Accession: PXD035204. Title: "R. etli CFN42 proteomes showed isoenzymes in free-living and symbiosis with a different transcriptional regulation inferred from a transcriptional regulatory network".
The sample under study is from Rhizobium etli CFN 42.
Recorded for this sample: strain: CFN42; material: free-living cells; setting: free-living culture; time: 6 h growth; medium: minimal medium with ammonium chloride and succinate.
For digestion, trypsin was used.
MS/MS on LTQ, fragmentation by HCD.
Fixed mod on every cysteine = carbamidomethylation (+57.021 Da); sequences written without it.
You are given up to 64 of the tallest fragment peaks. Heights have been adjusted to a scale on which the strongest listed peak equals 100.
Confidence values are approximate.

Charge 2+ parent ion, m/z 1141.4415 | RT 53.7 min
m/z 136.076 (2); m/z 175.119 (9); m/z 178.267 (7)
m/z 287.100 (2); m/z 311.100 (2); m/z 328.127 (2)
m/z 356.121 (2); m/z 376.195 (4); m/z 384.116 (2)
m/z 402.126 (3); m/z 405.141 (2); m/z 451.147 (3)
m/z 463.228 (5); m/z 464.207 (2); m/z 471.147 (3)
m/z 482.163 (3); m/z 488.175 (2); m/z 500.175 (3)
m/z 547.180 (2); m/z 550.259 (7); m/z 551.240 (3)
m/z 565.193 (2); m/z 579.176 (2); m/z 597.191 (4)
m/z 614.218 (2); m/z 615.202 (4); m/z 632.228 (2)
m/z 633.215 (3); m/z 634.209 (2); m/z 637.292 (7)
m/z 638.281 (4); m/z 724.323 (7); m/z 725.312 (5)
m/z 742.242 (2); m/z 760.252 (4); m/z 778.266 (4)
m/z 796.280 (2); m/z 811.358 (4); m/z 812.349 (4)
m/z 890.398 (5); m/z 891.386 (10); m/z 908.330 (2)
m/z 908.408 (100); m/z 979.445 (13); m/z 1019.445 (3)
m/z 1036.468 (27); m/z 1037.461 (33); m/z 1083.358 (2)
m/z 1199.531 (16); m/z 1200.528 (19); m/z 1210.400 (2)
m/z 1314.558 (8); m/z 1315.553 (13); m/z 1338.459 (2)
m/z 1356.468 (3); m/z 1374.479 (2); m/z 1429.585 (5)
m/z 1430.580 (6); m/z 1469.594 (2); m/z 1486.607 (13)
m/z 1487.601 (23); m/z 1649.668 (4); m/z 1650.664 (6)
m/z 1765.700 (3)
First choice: GSSGGGN(+0.98)DYGDDYGAPSSSSSSNR
Match probability: 55%
Observed mass: 2280.868 Da
Annotated peaks: 136.076: Y immonium; 175.119: y1; 287.100: internal GGGN(+0.98); 328.127: b5-18; 376.195: y3; 451.147: internal GN(+0.98)DY; 463.228: y4; 500.175: b7-18; 550.259: y5; 615.202: b8-18; 633.215: b8; 637.292: y6; 724.323: y7; 778.266: b9-18; 796.280: b9; 811.358: y8; 890.398: y9-18; 891.386: y9-17; 908.408: y9; 979.445: y10; 1019.445: y11-17; 1036.468: y11; 1083.358: b12; 1199.531: y12; 1200.528: y12 13C; 1314.558: y13; 1315.553: y13 13C; 1356.468: b15-18; 1374.479: b15; 1429.585: y14; 1430.580: y14 13C; 1469.594: y15-17; 1486.607: y15; 1487.601: y15 13C; 1649.668: y16; 1650.664: y16 13C